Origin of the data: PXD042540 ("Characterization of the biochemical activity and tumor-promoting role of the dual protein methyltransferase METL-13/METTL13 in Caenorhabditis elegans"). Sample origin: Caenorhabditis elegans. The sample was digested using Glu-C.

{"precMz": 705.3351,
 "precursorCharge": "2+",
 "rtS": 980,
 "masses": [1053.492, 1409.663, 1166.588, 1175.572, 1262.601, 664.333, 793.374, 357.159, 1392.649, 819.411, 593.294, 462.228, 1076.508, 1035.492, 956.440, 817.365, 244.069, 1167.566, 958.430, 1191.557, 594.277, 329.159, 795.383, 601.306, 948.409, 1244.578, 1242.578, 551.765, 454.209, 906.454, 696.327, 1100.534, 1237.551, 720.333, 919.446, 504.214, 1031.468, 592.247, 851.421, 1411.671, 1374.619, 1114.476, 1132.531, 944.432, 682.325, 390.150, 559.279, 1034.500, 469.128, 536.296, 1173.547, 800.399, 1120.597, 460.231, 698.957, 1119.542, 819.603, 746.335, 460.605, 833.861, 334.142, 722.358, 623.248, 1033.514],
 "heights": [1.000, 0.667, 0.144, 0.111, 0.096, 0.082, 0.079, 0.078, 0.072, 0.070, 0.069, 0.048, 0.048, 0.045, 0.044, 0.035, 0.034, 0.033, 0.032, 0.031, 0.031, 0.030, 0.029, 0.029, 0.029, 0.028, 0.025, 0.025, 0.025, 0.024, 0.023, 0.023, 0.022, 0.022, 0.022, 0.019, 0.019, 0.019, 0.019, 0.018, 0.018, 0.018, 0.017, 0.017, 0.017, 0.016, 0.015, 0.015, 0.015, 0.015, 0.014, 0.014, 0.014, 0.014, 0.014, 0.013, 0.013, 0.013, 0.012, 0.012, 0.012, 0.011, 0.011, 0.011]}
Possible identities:
  GGELPYEAMKVSE 99%
Chemical formula: C61H96N14O22S
Share of listed intensity explained: 70%
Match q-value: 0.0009
Taxon: Caenorhabditis elegans
Neutral mass: 1408.656 Da
Order not shown by the fragments: G1-E3
Peak assignments:
m/z 1053.492: y(9)
m/z 1409.663: prec
m/z 1166.588: y(10)
m/z 1175.572: b(11)
m/z 1262.601: b(12)
m/z 664.333: y(6)
m/z 793.374: y(7)
m/z 593.294: y(5)
m/z 1076.508: b(10)
m/z 1035.492: y(9)-18
m/z 956.440: y(8)
m/z 817.365: b(8)
m/z 948.409: b(9)
m/z 1244.578: b(12)-18
m/z 696.327: prec-18(2+)
m/z 720.333: internal PYEAMK
m/z 592.247: internal PYEAM
m/z 746.335: b(7)